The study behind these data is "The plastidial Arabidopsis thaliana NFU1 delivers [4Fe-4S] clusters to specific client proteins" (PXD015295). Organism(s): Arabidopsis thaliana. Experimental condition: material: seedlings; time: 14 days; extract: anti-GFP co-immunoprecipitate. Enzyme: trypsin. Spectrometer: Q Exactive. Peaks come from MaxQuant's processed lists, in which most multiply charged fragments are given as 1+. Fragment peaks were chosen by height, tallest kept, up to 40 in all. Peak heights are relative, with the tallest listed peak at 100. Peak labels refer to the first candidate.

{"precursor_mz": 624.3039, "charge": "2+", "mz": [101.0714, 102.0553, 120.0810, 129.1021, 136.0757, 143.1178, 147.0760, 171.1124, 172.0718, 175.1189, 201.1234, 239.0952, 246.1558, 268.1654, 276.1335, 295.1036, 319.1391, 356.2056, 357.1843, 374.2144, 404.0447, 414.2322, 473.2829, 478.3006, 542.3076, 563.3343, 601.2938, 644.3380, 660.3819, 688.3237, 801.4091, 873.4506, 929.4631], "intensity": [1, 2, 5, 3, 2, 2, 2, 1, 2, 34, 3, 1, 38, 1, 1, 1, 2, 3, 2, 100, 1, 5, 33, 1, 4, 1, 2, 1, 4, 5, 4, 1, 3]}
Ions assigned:
101.0714  imm(Q)
102.0553  imm(E)
120.0810  imm(F)
172.0718  b2
175.1189  y1
246.1558  y2
319.1391  b3
357.1843  y3-H2O
601.2938  y5
688.3237  y6
801.4091  y7
929.4631  y8
Proposed sequence: NGFQISPEEAR (very strong, 99%)
Modified residues: none | Molecular formula: C53H82N16O19 | Monoisotopic mass: 1246.5942 Da | Error: -0.8 ppm | Explained intensity: 37% | Bonds covered: 7 of 10 | Precursor neutral mass: 1246.593 Da